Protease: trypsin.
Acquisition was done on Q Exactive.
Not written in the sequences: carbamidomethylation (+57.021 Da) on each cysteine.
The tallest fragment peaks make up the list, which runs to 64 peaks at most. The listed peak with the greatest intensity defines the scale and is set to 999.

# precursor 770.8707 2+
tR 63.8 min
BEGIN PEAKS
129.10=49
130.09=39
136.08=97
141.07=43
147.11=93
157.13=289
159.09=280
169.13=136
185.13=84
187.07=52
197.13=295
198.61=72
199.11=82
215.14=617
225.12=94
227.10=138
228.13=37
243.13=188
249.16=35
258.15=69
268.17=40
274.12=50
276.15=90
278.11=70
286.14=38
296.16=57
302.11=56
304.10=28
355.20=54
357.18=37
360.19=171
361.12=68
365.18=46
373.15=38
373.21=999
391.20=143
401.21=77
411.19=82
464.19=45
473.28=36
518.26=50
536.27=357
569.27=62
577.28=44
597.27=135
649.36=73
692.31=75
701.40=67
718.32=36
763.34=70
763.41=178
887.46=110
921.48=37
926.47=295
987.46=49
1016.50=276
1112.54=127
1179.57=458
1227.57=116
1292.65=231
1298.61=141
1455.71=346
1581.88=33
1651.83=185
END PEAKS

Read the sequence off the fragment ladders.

Precursor: m/z 770.8707; charge: 2+; neutral mass: 1539.727 Da.

Beginning at water plus a proton (19.018), read the y ions from the C-terminus:
y1 147.11: +128.09 = K
y2 276.15: +129.04 = E
y3 373.21: +97.06 = P
y4 536.27: +163.06 = Y
y5 649.36: +113.09 = L/I
y6 763.41: +114.05 = N
y7 926.47: +163.06 = Y
y8 1112.54: +186.07 = W
y9 1227.57: +115.03 = D
y10 1298.61: +71.04 = A
Gap between the last y ion and the whole peptide (MH+): 242.12 = a gap that could be E + L/I, or K + N

That gives {242.12}ADWYNLYPEK; these steps do not settle the rest. Any L could be I.

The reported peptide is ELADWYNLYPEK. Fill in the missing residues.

242.12 = EL (calculated 242.127)
The peptide's calculated mass is 1539.725 Da.

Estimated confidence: firm, 99%
Fragment ions: y1-H2O+ 129.10 | y1-NH3+ 130.09 | Y immonium 136.08 | y1+ 147.11 | W immonium 159.09 | int(AD) 187.07 | int(PE-CO) 199.11 | a2+ 215.14 | b2-H2O+ 225.12 | int(PE) 227.10 | int(NL) 228.13 | b2+ 243.13 | y2-H2O+ 258.15 | int(DW-CO) 274.12 | y2+ 276.15 | int(YN) 278.11 | b3-H2O+ 296.16 | int(DW) 302.11 | y3-H2O+ 355.20 | int(ADW) 373.15 | y3+ 373.21 | int(YNL) 391.20 | b4-H2O+ 411.19 | int(WYN) 464.19 | y4-H2O+ 518.26 | y4+ 536.27 | int(WYNL) 577.28 | b5-H2O+ 597.27 | y5+ 649.36 | y6+ 763.41 | y7+ 926.47 | b8-H2O+ 987.46 | y8+ 1112.54 | y9+ 1227.57 | y10+ 1298.61
Looks chimeric with: AIGDMGIPVYLYEDAATKPER [z=3] - b2+ 185.13 | b4+ 357.18 | y3+ 401.21 | y6+ 701.40 | y8+ 887.46 | y9+ 1016.50 | y10+ 1179.57 | y11+ 1292.65 | y12+ 1455.71 | y14+ 1651.83